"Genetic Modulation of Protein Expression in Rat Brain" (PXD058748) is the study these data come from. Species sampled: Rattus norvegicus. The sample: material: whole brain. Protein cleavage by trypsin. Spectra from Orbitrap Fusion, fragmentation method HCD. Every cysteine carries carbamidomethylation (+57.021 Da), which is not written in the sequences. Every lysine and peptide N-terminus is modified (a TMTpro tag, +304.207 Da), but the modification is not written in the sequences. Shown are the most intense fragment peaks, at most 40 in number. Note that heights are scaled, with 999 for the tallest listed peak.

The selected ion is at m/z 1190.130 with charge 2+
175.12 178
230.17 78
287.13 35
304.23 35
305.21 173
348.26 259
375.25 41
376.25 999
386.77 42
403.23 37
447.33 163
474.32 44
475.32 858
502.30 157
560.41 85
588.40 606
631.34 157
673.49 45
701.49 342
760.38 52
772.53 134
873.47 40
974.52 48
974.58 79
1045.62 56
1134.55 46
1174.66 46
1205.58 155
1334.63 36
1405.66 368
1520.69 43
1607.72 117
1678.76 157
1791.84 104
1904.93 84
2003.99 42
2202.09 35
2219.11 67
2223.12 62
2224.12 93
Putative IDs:
1) AVLLASDAEACTLEEVVER [99%]
Formula: C95[13C]7H172N24[15N]2O36S | Monoisotopic mass: 2378.2324 Da | Intensity explained: 92% | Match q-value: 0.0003 | Source protein: Inverted formin 2 (Inf2, A0ABK0LVR6) | Protein's organism: Rattus norvegicus | Precursor neutral mass: 2378.245 Da
Ion assignments: 175.12 [y1], 287.13 [y2-17], 305.21 [whole tag], 348.26 [a1], 376.25 [b1], 403.23 [y3], 447.33 [a2], 475.32 [b2], 502.30 [y4], 560.41 [a3], 588.40 [b3], 631.34 [y5], 673.49 [a4], 701.49 [b4], 760.38 [y6], 772.53 [b5], 873.47 [y7], 974.52 [y8], 974.58 [b7], 1045.62 [b8], 1134.55 [y9], 1174.66 [b9], 1205.58 [y10], 1334.63 [y11], 1405.66 [y12], 1520.69 [y13], 1607.72 [y14], 1678.76 [y15], 1791.84 [y16], 1904.93 [y17], 2003.99 [y18]